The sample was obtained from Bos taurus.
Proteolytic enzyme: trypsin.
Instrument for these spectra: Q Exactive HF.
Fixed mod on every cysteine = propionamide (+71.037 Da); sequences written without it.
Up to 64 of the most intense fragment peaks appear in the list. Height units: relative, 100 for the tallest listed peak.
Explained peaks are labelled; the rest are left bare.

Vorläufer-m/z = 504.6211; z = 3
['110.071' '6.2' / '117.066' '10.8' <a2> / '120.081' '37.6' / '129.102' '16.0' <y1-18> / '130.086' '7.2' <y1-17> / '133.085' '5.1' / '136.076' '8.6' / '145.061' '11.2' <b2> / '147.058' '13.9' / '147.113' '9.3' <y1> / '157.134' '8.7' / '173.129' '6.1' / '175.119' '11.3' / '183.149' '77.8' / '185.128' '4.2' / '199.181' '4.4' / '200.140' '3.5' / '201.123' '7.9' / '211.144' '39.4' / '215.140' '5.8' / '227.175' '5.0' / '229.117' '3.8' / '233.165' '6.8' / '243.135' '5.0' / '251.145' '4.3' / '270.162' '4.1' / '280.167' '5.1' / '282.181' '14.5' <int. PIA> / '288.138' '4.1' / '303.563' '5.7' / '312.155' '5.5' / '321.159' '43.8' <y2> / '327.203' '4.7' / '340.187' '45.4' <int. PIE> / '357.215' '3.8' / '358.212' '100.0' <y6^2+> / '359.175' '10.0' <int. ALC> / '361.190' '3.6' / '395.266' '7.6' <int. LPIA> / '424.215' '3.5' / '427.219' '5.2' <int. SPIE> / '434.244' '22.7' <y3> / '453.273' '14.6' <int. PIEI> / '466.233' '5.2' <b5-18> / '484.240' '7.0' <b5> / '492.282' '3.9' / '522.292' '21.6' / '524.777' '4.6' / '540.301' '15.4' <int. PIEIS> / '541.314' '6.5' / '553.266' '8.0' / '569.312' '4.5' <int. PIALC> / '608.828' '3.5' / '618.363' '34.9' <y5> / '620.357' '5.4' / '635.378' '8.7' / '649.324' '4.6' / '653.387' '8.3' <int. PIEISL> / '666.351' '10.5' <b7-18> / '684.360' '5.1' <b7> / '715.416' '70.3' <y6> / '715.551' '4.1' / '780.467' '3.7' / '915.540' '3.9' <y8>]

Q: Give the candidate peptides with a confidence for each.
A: GSPIEISLPIALCK
Reliability: 0.99

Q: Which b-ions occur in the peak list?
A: b2, b5 and b7.